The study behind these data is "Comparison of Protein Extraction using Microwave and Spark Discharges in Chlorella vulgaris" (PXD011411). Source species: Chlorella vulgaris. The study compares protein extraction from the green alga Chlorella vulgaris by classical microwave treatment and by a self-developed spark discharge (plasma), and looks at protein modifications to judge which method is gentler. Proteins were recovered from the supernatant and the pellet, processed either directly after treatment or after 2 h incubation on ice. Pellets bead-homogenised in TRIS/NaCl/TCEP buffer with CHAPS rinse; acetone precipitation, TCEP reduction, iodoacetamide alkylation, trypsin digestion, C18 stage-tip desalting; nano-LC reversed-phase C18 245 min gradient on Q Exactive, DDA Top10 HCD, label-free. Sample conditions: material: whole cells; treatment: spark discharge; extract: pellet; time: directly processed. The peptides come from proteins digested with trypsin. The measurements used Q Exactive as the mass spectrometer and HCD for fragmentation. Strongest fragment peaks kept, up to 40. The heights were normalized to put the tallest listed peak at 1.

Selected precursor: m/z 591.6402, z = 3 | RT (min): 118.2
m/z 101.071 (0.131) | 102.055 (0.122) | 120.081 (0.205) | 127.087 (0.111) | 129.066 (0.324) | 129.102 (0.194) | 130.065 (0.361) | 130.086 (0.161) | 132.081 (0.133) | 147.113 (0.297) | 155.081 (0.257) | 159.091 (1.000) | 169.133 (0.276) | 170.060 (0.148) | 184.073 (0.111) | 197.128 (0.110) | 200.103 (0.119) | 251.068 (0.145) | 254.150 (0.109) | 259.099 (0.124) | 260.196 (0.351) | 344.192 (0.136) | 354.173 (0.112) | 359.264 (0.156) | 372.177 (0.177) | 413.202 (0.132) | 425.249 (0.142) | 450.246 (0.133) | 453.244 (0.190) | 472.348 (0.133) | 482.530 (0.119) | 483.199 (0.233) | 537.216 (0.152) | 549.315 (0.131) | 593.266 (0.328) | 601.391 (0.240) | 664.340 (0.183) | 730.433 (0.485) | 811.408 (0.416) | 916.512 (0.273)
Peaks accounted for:
| m/z | ion |
|---|---|
| 147.113 | y1 |
| 260.196 | y2 |
| 359.264 | y3 |
| 472.348 | y4 |
| 601.391 | y5 |
| 730.433 | y6 |
| 916.512 | y7 |
| 129.066 | b2 |
| 200.103 | b3 |
| 354.173 | b5 |
| 453.244 | b6 |
| 129.102 | y1-H2O |
| 130.086 | y1-NH3 |
| 450.246 | y7-NH3++ |
| 101.071 | a2 |
| 425.249 | a6 |
| 127.087 | int. GP-CO |
| 155.081 | int. GP |
| 169.133 | int. PV-CO |
| 197.128 | int. PV |
| 254.150 | int. GPV |
| 372.177 | int. EEL |
| 413.202 | int. PVTD |
| 102.055 | E immonium |
| 159.091 | W immonium |
Top hit: AGAGPVTDSTWEELVLK
How sure: confident
Calculated monoisotopic mass: 1771.8992 Da
Precursor error: -0.3 ppm
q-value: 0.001
Taxon: Chlorella vulgaris
Observed mass: 1771.899 Da
Order not fixed by the main ion series: A1-G2, G4-P5, T7-T10